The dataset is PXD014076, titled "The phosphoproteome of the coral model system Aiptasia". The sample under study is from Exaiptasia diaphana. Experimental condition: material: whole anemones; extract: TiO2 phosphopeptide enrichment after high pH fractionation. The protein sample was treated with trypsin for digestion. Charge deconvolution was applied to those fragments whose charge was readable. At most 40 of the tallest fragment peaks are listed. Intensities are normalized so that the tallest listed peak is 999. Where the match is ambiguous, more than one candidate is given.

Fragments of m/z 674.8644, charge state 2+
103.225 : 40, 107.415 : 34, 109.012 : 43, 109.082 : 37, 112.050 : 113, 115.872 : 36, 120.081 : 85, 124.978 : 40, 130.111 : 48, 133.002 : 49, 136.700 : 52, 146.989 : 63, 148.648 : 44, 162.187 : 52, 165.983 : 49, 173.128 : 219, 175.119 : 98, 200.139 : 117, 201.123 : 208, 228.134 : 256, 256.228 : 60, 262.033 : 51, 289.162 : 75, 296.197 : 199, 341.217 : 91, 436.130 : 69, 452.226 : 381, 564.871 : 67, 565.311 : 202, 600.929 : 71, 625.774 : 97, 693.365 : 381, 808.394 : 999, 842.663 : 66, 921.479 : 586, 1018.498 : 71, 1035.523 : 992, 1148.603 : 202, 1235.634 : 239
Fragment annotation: y1 +R at 175.12 | y2 +N at 289.16 | y3 +Y at 452.23 | y4 +I at 565.31 | y5 +Q at 693.37 | y6 +D at 808.39 | y7 +L at 921.48 | y8 +N at 1035.52 | y9 +L at 1148.60 | y10 +S at 1235.63 | b2 +LS at 201.12 | y8-NH3 at 1018.50 | b3-H2O at 296.20 | a2 at 173.13 | LN-CO internal at 200.14 | LN internal at 228.13 | LNL internal at 341.22
Ranked matches:
1) LSLNLDQIYNR [secure]
Modifications: none
Molecular formula: C59H97N17O19
Theoretical neutral mass: 1347.7147 Da
Error: -0.3 ppm
Share of listed intensity explained: 81%
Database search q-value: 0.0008
Precursor neutral mass: 1347.714 Da